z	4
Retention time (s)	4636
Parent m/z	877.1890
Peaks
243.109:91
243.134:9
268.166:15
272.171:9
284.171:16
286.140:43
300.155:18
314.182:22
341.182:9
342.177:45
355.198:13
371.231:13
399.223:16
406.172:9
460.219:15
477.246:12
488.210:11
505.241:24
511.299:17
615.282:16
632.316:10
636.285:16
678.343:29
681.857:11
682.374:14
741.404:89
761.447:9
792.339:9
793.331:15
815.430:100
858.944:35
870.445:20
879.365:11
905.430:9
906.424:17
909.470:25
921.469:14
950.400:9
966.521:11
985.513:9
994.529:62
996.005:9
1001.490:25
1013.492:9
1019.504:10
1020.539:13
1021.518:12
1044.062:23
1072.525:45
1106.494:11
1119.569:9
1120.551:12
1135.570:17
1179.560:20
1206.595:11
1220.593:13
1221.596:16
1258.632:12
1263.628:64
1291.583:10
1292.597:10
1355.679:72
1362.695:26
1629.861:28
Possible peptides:
1. GGQVYMDGANLNAQVGLTSPGLVGADVC[+57.0215]HINLHK (prob. 0.99)
Mods: carbamidomethylation on C28
Elemental formula: C150H241N45O48S2
Cleavages seen: 22 of 33
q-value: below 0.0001
Measured neutral mass: 3504.727 Da
Order not fixed by the main ion series: G1-Q3, D7-A9, N10-L11, N12-A13, G16-L17, P20-L22, H29-I30, N31-L32
Ions assigned:
243.109: b3
268.166: PGL internal
284.171: y2
314.182: a4
342.177: b4
355.198: SPGL internal
371.231: VGLT internal
477.246: a5
488.210: b5-NH3
505.241: b5
511.299: y4
632.316: y11++
636.285: b6
681.857: y12++
761.447: y6
815.430: y15++
858.944: y16++
879.365: b9
909.470: y17++
921.469: y7
985.513: y19-H2O++
994.529: y19++
1020.539: y8
1044.062: y20++
1106.494: b11
1120.551: b33+++
1135.570: y9
1206.595: y10
1263.628: y11
1291.583: b13
1292.597: b13 isotope
1362.695: y12
1629.861: y15
Probable second peptide in the scan: VGELPSVAMEPPFQPR/2 at m/z 877.45, with y2 272.171, b3 286.140, b4 399.223, b7 682.374, y6 741.404, y7 870.445, y8 1001.490, b10 1013.492, y9 1072.525, y11 1258.632, y12 1355.679

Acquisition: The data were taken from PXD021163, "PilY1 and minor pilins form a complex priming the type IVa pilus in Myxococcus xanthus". The biological material was derived from Myxococcus xanthus DK 1622. Cells lysed in 2% SLS at 95 °C, reduced (TCEP), alkylated (iodoacetamide), acetone precipitated, trypsin digested, C18 desalted; nanoLC C18 120 min gradient on Q Exactive Plus, data-dependent MS/MS, label-free quantification (iBAQ). The sample: strain: DK1622 derivative. The protease here was trypsin.